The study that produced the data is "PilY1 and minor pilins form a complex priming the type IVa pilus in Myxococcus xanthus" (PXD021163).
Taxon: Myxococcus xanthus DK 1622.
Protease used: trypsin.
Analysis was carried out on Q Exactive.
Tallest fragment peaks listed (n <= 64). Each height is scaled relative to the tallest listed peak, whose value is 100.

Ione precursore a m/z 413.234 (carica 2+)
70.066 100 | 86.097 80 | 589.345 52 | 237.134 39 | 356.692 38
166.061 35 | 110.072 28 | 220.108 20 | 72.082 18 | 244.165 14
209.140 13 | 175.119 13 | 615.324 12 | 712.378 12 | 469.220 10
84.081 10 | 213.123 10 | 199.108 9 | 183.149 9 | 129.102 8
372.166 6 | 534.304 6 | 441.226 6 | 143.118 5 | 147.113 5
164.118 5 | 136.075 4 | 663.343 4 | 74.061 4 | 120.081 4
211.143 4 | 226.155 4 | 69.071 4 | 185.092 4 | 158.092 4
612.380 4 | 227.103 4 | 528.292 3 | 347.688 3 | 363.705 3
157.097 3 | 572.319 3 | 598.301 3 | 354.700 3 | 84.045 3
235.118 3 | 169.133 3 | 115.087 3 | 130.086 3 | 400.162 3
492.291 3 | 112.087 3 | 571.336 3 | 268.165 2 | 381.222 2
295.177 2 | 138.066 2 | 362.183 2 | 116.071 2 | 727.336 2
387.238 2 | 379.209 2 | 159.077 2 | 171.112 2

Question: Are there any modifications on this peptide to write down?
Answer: None to report.

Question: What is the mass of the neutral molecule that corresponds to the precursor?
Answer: Result 824.453 Da; calc: (m/z − 1.00728) × 2.

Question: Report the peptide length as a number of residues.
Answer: 7 residues long.

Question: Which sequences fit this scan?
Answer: IPSFHPK
Reliability: confident

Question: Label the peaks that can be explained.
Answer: [(70.066, "imm P"), (84.081, "imm K-NH3"), (86.097, "imm L/I"), (110.072, "imm H"), (120.081, "imm F"), (129.102, "y1-H2O"), (130.086, "y1-NH3"), (147.113, "y1"), (157.097, "internal-PS-CO"), (183.149, "a2"), (185.092, "internal-PS"), (211.143, "b2"), (226.155, "y2-H2O"), (235.118, "internal-HP"), (244.165, "y2"), (347.688, "y6-H2O^2+"), (356.692, "y6^2+"), (372.166, "internal-SFH"), (381.222, "y3"), (469.220, "internal-PSFH"), (528.292, "y4"), (598.301, "y5-NH3"), (615.324, "y5"), (712.378, "y6")]

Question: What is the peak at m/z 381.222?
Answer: The ion y3 gives the peak at m/z 381.222; it corresponds to the last 3 residues (HPK), charge 1+.

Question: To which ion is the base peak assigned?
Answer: m/z 70.066 = imm P; the immonium ion of proline.

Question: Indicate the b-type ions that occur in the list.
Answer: b2.

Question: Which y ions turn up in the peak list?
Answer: y1, y2, y3, y4, y5 and y6.